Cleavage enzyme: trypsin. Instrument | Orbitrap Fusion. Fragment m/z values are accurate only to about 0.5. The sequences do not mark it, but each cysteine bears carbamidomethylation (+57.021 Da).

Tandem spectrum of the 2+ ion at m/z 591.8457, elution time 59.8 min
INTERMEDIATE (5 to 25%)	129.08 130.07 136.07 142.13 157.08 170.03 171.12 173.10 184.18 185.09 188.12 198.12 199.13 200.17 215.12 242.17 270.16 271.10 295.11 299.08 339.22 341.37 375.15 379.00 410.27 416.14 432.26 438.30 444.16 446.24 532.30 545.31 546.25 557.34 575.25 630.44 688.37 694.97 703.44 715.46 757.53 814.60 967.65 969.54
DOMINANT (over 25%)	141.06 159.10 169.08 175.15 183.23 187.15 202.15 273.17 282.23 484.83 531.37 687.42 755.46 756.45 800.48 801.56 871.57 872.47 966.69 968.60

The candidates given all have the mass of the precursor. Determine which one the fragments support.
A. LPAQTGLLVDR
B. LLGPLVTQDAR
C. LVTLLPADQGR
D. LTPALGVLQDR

D
For the b and y ions, the match counts are 3 for A, 1 for B, 5 for C and 9 for D.

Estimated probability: 99%
Fragment assignments:
175.15	y1
531.37	y4
630.44	y5
687.42	y6
800.48	y7
871.57	y8
968.60	y9
484.83	y9²⁺
215.12	b2
157.08	y1-H2O
273.17	y2-NH3
187.15	a2
532.30	y4 isotope
688.37	y6 isotope
801.56	y7 isotope
872.47	y8 isotope
969.54	y9 isotope